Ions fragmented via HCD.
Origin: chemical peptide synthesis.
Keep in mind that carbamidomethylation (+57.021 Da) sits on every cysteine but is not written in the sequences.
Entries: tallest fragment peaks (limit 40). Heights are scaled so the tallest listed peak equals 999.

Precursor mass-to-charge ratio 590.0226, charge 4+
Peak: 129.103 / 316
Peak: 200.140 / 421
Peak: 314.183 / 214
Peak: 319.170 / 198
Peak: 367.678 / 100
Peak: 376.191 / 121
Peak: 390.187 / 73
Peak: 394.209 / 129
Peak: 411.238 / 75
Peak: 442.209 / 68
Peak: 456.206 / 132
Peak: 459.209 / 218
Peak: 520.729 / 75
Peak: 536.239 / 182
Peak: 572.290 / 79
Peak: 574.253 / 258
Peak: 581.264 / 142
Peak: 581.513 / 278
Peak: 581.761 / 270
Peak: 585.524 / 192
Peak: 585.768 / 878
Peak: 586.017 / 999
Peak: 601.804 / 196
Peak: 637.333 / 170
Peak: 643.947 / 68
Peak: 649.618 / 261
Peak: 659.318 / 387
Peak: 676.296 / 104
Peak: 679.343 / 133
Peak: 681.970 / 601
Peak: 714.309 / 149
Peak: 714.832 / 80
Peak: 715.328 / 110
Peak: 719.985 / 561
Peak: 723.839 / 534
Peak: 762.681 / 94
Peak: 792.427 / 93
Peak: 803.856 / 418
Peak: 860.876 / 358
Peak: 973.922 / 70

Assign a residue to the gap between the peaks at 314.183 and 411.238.
The step is 97.055; proline (P) has residue mass 97.053 and matches it.

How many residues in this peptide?
Residues: 20.

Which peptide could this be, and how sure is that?
AKNPPENCEDCHILNAEAFK
Reliability: 99%

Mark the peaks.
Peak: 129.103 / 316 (y1-H2O)
Peak: 200.140 / 421 (b2)
Peak: 314.183 / 214 (b3)
Peak: 319.170 / 198 (b6^2+)
Peak: 367.678 / 100 (b7-NH3^2+)
Peak: 376.191 / 121 (b7^2+)
Peak: 390.187 / 73 (n/a)
Peak: 394.209 / 129 (b4-NH3)
Peak: 411.238 / 75 (b4)
Peak: 442.209 / 68 (n/a)
Peak: 456.206 / 132 (b8^2+)
Peak: 459.209 / 218 (n/a)
Peak: 520.729 / 75 (b9^2+)
Peak: 536.239 / 182 (y13^3+)
Peak: 572.290 / 79 (n/a)
Peak: 574.253 / 258 (y14^3+)
Peak: 581.264 / 142 (n/a)
Peak: 581.513 / 278 (n/a)
Peak: 581.761 / 270 (n/a)
Peak: 585.524 / 192 (p-H2O^4+)
Peak: 585.768 / 878 (p-NH3^4+)
Peak: 586.017 / 999 (p-NH3^4+ 13C)
Peak: 601.804 / 196 (y10^2+)
Peak: 637.333 / 170 (b6)
Peak: 643.947 / 68 (n/a)
Peak: 649.618 / 261 (y16^3+)
Peak: 659.318 / 387 (y11^2+)
Peak: 676.296 / 104 (n/a)
Peak: 679.343 / 133 (y6)
Peak: 681.970 / 601 (y17^3+)
Peak: 714.309 / 149 (n/a)
Peak: 714.832 / 80 (y12-H2O^2+)
Peak: 715.328 / 110 (y12-NH3^2+)
Peak: 719.985 / 561 (y18^3+)
Peak: 723.839 / 534 (y12^2+)
Peak: 762.681 / 94 (y19^3+)
Peak: 792.427 / 93 (y7)
Peak: 803.856 / 418 (y13^2+)
Peak: 860.876 / 358 (y14^2+)
Peak: 973.922 / 70 (y16^2+)

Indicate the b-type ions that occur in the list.
b2, b3, b4, b6, b7, b8 and b9.

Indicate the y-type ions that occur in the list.
y6, y7, y10, y11, y12, y13, y14, y16, y17, y18 and y19.